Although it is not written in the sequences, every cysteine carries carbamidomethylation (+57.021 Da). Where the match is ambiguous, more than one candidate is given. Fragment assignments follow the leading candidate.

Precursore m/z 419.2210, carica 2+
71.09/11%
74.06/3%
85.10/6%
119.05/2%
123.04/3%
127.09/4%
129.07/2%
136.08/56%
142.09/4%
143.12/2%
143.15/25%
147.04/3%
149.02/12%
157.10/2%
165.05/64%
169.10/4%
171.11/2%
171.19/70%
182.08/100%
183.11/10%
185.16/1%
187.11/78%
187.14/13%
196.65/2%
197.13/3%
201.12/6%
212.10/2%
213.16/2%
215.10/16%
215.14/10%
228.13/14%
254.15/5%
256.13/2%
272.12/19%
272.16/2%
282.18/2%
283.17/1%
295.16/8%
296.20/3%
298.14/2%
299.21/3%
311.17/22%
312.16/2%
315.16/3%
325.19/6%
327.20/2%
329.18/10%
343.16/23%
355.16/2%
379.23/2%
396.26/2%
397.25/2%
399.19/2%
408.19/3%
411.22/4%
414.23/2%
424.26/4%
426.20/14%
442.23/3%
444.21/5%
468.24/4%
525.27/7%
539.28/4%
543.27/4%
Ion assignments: immonium T (74.06) | internal-GA (129.07) | immonium Y (136.08) | internal-AV-CO (143.12) | internal-VG (157.10) | internal-AV (171.11) | y(1) (182.08) | internal-VT-H2O (183.11) | a(2) (187.11) | internal-TL-CO (187.14) | internal-TL-H2O (197.13) | internal-VT (201.12) | b(2) (215.10) | internal-TL (215.14) | internal-VGA (228.13) | internal-AVT-H2O (254.15) | b(3) (272.12) | internal-AVT (272.16) | y(2) (295.16) | a(4) (315.16) | internal-VGAV (327.20) | internal-GAVT (329.18) | b(4) (343.16) | a(5) (414.23) | b(5) (442.23) | b(6)-H2O (525.27) | b(6) (543.27)
Rank 1: DVGAVTLY
Est. probability: 99%
PTMs: none
Molecular formula: C38H60N8O13
Theoretical neutral mass: 836.4280 Da
Error: -0.6 ppm
Explained intensity: 57%
Bonds covered: 6 of 7
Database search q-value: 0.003
Protein match: APP protein (app, Q50JB7)
Location: 116-123
Taxon: Sordaria macrospora
Precursor neutral mass: 836.427 Da
Stretches of unproven order: D1-V2

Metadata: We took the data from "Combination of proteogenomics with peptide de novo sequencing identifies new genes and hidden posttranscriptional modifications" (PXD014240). Sample organism: Sordaria macrospora. Conditions of this sample: strain: R19027 (wild type); genotype: wild type; genome: PRJNA391581; material: mycelium; time: 7 days; medium: BMM liquid medium; method: trypsin digestion, pH 8. Enzyme used for proteolysis: trypsin.